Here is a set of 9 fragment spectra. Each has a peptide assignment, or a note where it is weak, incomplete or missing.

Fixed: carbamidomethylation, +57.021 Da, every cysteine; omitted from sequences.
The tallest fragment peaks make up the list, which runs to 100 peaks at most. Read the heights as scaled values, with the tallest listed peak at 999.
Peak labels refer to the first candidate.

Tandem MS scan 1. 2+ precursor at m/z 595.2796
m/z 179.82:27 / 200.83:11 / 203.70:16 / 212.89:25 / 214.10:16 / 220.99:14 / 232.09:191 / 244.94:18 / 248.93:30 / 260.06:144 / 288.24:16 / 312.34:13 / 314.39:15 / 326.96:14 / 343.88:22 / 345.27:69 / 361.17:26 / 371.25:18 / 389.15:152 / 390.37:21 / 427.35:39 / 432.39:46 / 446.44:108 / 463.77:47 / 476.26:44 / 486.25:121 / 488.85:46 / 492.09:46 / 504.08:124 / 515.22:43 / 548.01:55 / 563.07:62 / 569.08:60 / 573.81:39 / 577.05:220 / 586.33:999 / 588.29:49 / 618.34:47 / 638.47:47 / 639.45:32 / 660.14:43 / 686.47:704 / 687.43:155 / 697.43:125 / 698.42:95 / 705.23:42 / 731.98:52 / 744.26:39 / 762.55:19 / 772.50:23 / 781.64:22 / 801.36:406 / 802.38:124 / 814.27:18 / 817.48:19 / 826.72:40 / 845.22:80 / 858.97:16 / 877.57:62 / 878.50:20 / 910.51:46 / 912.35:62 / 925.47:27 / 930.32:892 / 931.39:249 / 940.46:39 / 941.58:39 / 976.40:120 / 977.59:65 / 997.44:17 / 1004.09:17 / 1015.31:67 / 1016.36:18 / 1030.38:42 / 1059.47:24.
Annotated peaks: y3 (345.27), y4 (446.44), y6 (686.47), y7 (801.36), y8 (930.32), y9++ (515.22), b2 (260.06), b3 (389.15), b4 (504.08), b6 (744.26), b7 (845.22), b9 (1015.31), y8-H2O (912.35), b4-H2O (486.25), a2 (232.09), a3 (361.17), a4 (476.26), precursor-H2O++ (586.33), y6 iso1 (687.43), y7 iso1 (802.38), y8 iso1 (931.39), b9 iso1 (1016.36)
Shortlist: {"CVEDPE[Methyl]TGLR": "90%"}
Mods: methylation on E6
Chemical formula: C48H80N14O19S
Calculated monoisotopic mass: 1188.5445 Da
Mass error: +0.1 ppm
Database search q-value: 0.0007

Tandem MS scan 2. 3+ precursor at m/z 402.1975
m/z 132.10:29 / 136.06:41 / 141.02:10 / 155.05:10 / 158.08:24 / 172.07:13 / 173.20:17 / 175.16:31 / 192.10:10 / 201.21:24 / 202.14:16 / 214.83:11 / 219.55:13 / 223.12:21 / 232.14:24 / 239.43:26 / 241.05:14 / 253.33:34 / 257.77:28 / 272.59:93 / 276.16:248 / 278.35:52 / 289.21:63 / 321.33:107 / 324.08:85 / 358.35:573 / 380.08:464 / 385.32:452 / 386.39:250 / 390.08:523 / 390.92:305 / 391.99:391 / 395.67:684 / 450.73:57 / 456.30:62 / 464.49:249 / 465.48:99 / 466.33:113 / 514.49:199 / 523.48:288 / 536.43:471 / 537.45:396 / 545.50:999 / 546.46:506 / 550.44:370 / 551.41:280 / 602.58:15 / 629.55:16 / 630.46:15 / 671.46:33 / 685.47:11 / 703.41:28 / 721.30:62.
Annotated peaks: y2 (232.14), y5++ (223.12), y15++ (536.43), b11++ (380.08), b13++ (450.73), b15++ (514.49), y1-NH3 (158.08), precursor-H2O+++ (395.67)
Shortlist: {"MAAAGGGGGGAAAAGR via the M+2 peak": "30%"}

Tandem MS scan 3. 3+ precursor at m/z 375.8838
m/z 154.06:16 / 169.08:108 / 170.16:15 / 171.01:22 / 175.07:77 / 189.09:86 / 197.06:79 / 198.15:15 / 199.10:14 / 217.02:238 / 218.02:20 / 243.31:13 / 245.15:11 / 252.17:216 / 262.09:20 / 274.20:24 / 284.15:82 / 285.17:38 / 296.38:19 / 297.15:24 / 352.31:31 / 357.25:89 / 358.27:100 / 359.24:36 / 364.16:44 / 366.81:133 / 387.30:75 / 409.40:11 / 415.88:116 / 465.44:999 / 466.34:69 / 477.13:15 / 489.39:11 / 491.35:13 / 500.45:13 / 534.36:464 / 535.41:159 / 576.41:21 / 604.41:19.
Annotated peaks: y1 (175.07), y4++ (252.17), y7++ (415.88), y8++ (465.44), b2 (197.06), a2 (169.08)
Shortlist: {"[Delta:H(2)C(2)]-AVVIVDDRGR": "80%"}

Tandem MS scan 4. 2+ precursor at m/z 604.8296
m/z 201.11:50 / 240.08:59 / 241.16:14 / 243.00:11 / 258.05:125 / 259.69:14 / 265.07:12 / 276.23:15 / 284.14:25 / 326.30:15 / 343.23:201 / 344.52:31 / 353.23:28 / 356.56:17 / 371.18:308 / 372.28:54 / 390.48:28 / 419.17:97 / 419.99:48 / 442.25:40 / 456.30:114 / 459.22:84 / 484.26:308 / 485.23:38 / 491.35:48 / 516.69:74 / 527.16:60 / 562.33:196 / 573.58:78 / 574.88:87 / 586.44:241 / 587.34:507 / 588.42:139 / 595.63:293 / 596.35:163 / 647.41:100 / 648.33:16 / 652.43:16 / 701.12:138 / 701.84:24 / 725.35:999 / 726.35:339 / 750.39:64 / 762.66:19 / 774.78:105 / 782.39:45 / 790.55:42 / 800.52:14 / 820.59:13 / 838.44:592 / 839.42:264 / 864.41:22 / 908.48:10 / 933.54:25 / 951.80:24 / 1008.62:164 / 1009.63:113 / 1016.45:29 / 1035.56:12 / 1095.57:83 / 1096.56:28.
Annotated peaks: y2 (276.23), y3 (419.17), y4 (562.33), y5 (725.35), y6 (838.44), y8 (1008.62), y9 (1095.57), b2 (201.11), b3 (258.05), b4 (371.18), b5 (484.26), b6 (647.41), b7 (790.55), b3-H2O (240.08), b4-H2O (353.23), b9-H2O (1016.45), a4 (343.23), a5 (456.30), precursor-H2O++ (595.63), b4 iso1 (372.28), b5 iso1 (485.23), b6 iso1 (648.33), y5 iso1 (726.35), y6 iso1 (839.42), y8 iso1 (1009.63), y9 iso1 (1096.56)
Shortlist: {"ISGLIYE[Methyl]E[Methyl]TR": "90%"}
Mods: methylation on E7 and methylation on E8
Chemical formula: C54H89N13O18
Calculated monoisotopic mass: 1207.6449 Da
Mass error: -0.2 ppm

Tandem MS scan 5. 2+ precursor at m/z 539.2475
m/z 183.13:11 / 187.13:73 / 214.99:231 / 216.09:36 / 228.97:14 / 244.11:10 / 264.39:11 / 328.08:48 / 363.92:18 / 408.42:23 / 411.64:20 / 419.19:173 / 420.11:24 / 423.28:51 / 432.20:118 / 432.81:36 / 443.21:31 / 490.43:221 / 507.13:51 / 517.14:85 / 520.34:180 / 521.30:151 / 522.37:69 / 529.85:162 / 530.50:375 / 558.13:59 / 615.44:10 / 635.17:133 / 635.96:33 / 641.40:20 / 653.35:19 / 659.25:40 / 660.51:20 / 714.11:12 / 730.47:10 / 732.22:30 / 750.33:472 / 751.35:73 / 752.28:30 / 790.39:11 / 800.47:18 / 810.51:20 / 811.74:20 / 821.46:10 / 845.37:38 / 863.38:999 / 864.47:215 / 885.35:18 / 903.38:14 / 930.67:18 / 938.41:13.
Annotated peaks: y3 (419.19), y4 (520.34), y5 (635.17), y6 (750.33), y7 (863.38), y7++ (432.20), b2 (214.99), b3 (328.08), b4 (443.21), b5 (558.13), b6 (659.25), y6-H2O (732.22), y7-H2O (845.37), y7-H2O++ (423.28), b6-H2O (641.40), a2 (187.13), precursor-H2O++ (530.50), y3 iso1 (420.11), y6 iso1 (751.35), y7 iso1 (864.47)
Shortlist: {"AE[Methyl]LDDTPM[Oxidation]R": "75%", "AE[Methyl]LDDTP[Oxidation]MR": "10%"}

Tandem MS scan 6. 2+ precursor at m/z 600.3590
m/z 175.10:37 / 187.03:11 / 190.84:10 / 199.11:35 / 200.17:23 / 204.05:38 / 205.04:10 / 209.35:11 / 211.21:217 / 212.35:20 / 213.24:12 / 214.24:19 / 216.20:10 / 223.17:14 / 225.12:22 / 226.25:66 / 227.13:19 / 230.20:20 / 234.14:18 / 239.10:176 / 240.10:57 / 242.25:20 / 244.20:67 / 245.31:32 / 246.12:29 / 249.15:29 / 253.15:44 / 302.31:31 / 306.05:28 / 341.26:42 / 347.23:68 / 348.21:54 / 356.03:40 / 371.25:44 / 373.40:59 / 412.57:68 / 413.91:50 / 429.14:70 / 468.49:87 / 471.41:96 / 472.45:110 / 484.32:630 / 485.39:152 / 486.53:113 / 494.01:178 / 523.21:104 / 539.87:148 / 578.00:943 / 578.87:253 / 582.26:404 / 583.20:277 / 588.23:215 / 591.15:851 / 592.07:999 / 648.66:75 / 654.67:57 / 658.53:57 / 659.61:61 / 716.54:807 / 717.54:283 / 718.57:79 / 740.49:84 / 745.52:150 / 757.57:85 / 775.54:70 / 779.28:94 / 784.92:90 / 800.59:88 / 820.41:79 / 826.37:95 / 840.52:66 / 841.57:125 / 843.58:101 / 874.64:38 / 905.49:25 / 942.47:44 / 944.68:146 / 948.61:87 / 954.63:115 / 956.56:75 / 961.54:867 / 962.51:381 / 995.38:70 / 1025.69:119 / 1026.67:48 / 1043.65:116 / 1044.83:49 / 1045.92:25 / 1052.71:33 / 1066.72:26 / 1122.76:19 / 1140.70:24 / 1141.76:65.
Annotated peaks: y1 (175.10), y6 (716.54), y8 (944.68), y9 (1043.65), b4 (484.32), b6 (740.49), b7 (841.57), b8 (954.63), b9 (1025.69), b2-NH3 (239.10), precursor-H2O++ (591.15), b4 iso1 (485.39), y6 iso1 (717.54), y9 iso1 (1044.83)
Shortlist: {"RVLDE[Methyl]LTLAR": "90%"}
Mods: methylation on E5
Chemical formula: C52H94N16O16
Calculated monoisotopic mass: 1198.7034 Da
Mass error: +0.1 ppm
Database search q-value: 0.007

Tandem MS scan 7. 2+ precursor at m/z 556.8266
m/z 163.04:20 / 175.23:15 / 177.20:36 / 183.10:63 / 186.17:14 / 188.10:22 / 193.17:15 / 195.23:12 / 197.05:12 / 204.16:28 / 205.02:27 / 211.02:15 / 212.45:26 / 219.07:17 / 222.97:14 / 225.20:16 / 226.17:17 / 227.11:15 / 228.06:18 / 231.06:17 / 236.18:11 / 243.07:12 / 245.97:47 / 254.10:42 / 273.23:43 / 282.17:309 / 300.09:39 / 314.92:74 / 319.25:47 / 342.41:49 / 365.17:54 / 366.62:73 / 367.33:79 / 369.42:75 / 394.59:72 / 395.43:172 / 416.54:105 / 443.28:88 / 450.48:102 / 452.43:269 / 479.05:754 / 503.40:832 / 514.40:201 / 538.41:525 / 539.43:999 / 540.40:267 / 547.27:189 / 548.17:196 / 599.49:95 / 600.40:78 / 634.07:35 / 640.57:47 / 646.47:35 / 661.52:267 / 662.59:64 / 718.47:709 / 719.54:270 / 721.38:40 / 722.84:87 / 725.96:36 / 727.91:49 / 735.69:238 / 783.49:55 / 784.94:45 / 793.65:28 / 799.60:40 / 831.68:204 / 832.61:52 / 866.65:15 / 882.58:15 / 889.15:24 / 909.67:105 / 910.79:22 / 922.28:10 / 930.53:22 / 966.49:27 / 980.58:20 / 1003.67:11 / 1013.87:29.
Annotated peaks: y2 (204.16), y5 (514.40), y6 (661.52), y7 (718.47), y8 (831.68), y8++ (416.54), b2 (183.10), b3 (282.17), b4 (395.43), b5 (452.43), b6 (599.49), b9 (909.67), b8-NH3 (793.65), a4 (367.33), precursor-H2O++ (548.17), y6 iso1 (662.59), y7 iso1 (719.54), y8 iso1 (832.61), b9 iso1 (910.79)
Shortlist: {"[Delta:H(2)C(2)]-VGVIGFPNVGK": "85%"}
Mods: an acetaldehyde adduct on the N-terminus
Calculated monoisotopic mass: 1111.6390 Da
Mass error: -0.3 ppm
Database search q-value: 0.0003

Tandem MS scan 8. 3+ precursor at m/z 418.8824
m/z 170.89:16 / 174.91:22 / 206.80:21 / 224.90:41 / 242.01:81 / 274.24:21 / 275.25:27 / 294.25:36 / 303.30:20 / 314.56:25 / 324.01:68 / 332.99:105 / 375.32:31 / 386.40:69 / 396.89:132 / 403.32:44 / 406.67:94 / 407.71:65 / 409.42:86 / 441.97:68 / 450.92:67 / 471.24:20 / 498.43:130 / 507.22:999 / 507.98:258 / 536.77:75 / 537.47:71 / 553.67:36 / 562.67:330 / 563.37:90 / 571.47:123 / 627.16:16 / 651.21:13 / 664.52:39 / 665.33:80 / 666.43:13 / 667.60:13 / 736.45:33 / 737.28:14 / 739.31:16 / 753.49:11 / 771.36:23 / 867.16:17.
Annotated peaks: y2 (275.25), y3++ (206.80), y6 (771.36), y6++ (386.40), y7++ (450.92), y8++ (507.22), y9++ (571.47), b2 (242.01), y8-H2O++ (498.43), y9-H2O++ or y9-NH3++ (562.67)
Shortlist: {"LQLEE[Methyl]TDHQK": "75%", "LQLE[Methyl]ETDHQK": "10%"}

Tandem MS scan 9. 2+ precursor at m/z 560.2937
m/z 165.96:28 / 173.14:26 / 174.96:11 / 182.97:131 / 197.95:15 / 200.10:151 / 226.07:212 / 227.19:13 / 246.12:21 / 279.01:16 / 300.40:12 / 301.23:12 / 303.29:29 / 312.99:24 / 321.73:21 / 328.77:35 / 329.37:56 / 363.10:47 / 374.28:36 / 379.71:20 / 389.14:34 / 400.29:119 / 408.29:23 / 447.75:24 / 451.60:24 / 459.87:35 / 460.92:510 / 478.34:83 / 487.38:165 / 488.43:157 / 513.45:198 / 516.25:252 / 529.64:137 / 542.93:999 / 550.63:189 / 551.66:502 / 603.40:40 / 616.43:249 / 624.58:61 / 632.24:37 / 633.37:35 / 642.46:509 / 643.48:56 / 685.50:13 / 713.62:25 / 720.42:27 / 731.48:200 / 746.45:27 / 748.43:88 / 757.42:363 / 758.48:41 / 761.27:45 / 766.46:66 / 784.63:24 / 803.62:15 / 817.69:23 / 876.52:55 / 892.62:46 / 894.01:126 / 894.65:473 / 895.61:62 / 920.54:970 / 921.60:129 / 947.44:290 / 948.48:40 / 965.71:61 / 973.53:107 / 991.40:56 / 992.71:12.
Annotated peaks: none made
Shortlist: no peptide assigned

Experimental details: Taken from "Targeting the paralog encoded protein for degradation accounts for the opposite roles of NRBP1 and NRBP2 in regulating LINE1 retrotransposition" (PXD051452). Derived from Homo sapiens. The sample was digested using trypsin. The fragment scans are low resolution (about ±0.5 m/z).